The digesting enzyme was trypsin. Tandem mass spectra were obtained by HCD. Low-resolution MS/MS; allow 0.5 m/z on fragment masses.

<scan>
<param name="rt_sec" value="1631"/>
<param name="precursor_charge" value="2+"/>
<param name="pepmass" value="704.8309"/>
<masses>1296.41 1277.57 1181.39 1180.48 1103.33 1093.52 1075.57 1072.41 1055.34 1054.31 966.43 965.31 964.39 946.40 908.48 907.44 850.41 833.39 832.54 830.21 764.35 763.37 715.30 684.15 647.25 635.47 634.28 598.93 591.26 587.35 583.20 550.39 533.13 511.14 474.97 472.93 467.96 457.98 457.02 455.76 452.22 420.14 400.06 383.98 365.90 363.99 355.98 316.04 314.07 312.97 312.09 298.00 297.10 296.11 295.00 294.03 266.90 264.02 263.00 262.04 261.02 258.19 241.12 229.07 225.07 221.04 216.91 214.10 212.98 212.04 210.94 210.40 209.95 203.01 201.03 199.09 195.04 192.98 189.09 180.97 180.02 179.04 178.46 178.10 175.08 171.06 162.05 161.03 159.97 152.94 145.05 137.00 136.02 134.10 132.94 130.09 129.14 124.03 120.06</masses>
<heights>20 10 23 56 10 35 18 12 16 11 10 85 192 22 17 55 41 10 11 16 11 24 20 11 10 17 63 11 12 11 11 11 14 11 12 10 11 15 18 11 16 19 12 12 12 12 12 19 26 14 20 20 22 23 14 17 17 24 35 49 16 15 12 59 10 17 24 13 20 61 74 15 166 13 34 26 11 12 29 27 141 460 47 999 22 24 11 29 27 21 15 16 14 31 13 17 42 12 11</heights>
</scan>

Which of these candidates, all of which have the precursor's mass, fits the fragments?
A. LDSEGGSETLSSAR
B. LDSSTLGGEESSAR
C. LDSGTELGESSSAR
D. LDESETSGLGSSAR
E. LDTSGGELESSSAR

A; LDSEGGSETLSSAR.

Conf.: 99%
Labelled peaks:
* 964.39 = y10+
* 965.31 = y10+ 13C
* 634.28 = y6+
* 1180.48 = y12+
* 907.44 = y9+
* 850.41 = y8+
* 1093.52 = y11+
* 201.03 = a2+
* 763.37 = y7+
* 1181.39 = y12+ 13C
* 946.40 = y10-H2O+
* 175.08 = y1+
* 635.47 = y6+ 13C
* 908.48 = y9+ 13C
* 764.35 = y7+ 13C